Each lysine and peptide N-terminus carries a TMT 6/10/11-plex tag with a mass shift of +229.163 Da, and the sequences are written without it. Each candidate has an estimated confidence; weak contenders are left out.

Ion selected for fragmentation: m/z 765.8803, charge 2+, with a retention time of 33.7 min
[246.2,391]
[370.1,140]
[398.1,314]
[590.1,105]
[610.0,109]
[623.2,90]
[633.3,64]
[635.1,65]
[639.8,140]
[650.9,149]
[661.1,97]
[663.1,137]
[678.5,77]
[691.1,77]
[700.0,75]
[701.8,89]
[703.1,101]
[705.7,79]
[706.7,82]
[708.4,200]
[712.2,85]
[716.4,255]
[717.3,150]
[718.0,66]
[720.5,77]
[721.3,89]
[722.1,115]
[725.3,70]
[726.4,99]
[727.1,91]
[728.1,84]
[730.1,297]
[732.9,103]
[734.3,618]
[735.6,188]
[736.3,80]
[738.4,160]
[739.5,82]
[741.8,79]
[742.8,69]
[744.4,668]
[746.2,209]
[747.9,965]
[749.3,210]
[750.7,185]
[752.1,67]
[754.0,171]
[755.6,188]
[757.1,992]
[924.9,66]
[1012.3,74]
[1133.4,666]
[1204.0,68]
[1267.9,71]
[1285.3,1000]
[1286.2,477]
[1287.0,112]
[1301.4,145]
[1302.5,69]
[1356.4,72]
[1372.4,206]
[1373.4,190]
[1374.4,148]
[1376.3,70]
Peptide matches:
1. PAPQMNGSTGDAR (prob. 0.99)
Mods: only the fixed ones | Elemental formula: C59[13C]4H104N19[15N]O22S | Intensity explained: 36% | Backbone bonds with an ion: 6 of 12 | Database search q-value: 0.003 | Protein: Constitutive coactivator of PPAR-gamma-like protein 1 (FAM120A, Q9NZB2)
What each peak is:
[246.2,391] y2
[370.1,140] a2
[398.1,314] b2
[590.1,105] none
[610.0,109] none
[623.2,90] b4
[633.3,64] none
[635.1,65] none
[639.8,140] none
[650.9,149] none
[661.1,97] none
[663.1,137] y7
[678.5,77] none
[691.1,77] none
[700.0,75] none
[701.8,89] none
[703.1,101] none
[705.7,79] none
[706.7,82] none
[708.4,200] none
[712.2,85] none
[716.4,255] none
[717.3,150] none
[718.0,66] none
[720.5,77] none
[721.3,89] none
[722.1,115] none
[725.3,70] none
[726.4,99] a5
[727.1,91] none
[728.1,84] none
[730.1,297] none
[732.9,103] none
[734.3,618] none
[735.6,188] none
[736.3,80] b5-18
[738.4,160] none
[739.5,82] none
[741.8,79] none
[742.8,69] none
[744.4,668] none
[746.2,209] none
[747.9,965] none
[749.3,210] none
[750.7,185] none
[752.1,67] none
[754.0,171] none
[755.6,188] none
[757.1,992] parent-18(2+)
[924.9,66] none
[1012.3,74] b8
[1133.4,666] y11
[1204.0,68] none
[1267.9,71] none
[1285.3,1000] b11
[1286.2,477] b11 iso1
[1287.0,112] none
[1301.4,145] none
[1302.5,69] none
[1356.4,72] b12
[1372.4,206] none
[1373.4,190] none
[1374.4,148] none
[1376.3,70] none

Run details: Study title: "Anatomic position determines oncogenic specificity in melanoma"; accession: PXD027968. Taxonomy: Homo sapiens. Protein cleavage by trypsin. Note that the data were acquired on Orbitrap Fusion Lumos with CID fragmentation. Expect fragment mass errors of up to 0.5 m/z.